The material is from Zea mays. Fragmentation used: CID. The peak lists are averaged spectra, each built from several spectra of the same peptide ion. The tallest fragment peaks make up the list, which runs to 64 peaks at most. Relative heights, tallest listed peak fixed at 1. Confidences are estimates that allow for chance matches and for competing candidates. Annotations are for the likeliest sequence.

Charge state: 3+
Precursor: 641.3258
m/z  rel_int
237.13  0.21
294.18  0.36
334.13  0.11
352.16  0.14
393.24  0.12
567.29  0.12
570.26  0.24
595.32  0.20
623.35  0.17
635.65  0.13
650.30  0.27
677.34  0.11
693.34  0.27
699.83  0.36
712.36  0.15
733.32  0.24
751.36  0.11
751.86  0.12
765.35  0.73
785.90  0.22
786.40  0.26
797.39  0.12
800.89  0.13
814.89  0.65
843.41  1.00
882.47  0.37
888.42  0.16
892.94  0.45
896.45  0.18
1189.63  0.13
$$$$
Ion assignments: y2 +FK = 294.18, y3 +V = 393.24, y5 +VM = 623.35, y10 = 1189.63, y10^2 = 595.32, y12^2 +AY = 712.36, y13^2 +F = 785.90, y14^2 +D = 843.41, y15^2 +V = 892.94, b2 +HV = 237.13, b3 +D = 352.16, b5 +FA = 570.26, b6 +Y = 733.32, b11^2 = 650.30, b12^2 +V = 699.83, b13^2 +M = 765.35, b14^2 +V = 814.89, b15^2 +F = 888.42, precursor-17^3 = 635.65, int(DFA) = 334.13, int(PTRPD) = 567.29, y13^2 iso1 = 786.40
Rank 1: HVDFAYPTRPDVMVFK
P(correct): 0.99
Also possible: n/a
Backbone bonds with an ion: 11 of 15